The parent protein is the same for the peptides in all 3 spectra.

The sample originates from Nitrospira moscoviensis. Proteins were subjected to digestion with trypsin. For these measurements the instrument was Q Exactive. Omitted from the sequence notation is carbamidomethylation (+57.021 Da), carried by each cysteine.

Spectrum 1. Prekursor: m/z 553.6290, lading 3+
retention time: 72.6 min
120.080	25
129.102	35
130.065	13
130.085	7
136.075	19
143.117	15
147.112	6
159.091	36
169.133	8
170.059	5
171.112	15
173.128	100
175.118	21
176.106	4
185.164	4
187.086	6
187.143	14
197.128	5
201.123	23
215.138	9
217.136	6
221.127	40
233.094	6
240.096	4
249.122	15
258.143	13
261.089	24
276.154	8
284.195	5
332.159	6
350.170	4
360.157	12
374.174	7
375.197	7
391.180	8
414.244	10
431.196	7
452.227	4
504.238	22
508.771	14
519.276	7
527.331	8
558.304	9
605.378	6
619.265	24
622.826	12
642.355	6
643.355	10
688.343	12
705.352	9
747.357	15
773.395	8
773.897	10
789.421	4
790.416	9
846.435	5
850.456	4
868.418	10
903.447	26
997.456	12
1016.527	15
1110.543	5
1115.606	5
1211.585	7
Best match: LGLMEVLGVKN[+0.9840]EAER - 0.99
Peak identities: a2+ = 143.117, b2+ = 171.112, y1+ = 175.118, b3+ = 284.195, internal MEV = 360.157, internal LME = 374.174, y3+ = 375.197, internal GLME = 431.196, y8++ = 452.227, y4+ = 504.238, y9++ = 508.771, y10++ = 558.304, y5+ = 619.265, y11++ = 622.826, y12++ = 688.343, y6+ = 747.357, y14++ = 773.395, y14++ iso1 = 773.897, y7+ = 846.435, y8+ = 903.447, y9+ = 1016.527, y10+ = 1115.606

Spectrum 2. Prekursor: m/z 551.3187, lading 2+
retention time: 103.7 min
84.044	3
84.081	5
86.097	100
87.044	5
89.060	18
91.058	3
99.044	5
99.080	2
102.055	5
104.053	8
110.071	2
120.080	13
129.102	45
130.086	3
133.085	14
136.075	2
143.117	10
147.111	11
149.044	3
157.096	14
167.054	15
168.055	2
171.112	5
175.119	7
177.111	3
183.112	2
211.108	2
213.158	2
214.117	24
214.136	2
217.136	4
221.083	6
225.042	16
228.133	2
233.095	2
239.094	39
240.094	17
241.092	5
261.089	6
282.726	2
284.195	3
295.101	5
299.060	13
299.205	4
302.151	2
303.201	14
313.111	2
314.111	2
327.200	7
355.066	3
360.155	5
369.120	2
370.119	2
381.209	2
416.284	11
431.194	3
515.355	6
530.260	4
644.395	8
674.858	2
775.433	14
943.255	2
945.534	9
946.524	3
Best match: [+43.0058]-LGLMEVLGVK - 0.90
Peak identities: imm(E-H2O) = 84.044, imm(K-NH3) = 84.081, imm(L/I) = 86.097, imm(E) = 102.055, imm(M) = 104.053, a1+ = 129.102, y1-NH3+ = 130.086, internal GL-CO = 143.117, y1+ = 147.111, b1+ = 157.096, internal GL = 171.112, internal VL = 213.158, b2+ = 214.117, internal ME-CO = 233.095, internal ME = 261.089, a3+ = 299.205, internal GLM = 302.151, y3+ = 303.201, b3+ = 327.200, internal MEV = 360.155, y4+ = 416.284, internal GLME = 431.194, y5+ = 515.355, y6+ = 644.395, y7+ = 775.433, y9+ = 945.534

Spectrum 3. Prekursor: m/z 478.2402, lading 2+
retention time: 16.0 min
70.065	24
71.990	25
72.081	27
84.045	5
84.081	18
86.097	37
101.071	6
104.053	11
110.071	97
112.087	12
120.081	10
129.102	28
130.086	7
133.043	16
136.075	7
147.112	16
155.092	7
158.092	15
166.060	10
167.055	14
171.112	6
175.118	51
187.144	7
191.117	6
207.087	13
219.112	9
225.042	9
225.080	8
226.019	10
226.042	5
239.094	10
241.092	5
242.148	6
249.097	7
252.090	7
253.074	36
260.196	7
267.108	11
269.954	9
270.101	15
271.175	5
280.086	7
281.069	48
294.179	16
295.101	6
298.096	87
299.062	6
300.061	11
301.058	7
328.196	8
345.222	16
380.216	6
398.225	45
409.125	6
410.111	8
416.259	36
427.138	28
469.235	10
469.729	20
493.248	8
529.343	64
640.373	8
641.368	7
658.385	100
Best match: CHEIAGLR - 0.99
Peak identities: imm(E-H2O) = 84.045, imm(L/I) = 86.097, imm(H) = 110.071, imm(R-NH3) = 112.087, a1+ = 133.043, y1-NH3+ = 158.092, internal GL = 171.112, y1+ = 175.118, internal IAG = 242.148, internal HE-H2O = 249.097, internal HE = 267.108, a2+ = 270.101, y2-NH3+ = 271.175, b2-H2O+ = 280.086, b2+ = 298.096, y3-NH3+ = 328.196, y3+ = 345.222, y7++ = 398.225, b3-H2O+ = 409.125, y4+ = 416.259, b3+ = 427.138, precursor-H2O++ = 469.235, precursor-NH3++ = 469.729, y5+ = 529.343, y6-H2O+ = 640.373, y6+ = 658.385

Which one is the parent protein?
DUF3209 domain-containing protein (NITMOv2_1591, A0A0K2GAP3).

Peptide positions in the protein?
CHEIAGLR (3-10), LGLMEVLGVK (11-20), LGLMEVLGVKNEAER (11-25).

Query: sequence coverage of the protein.
23 of 124 residues covered (19%).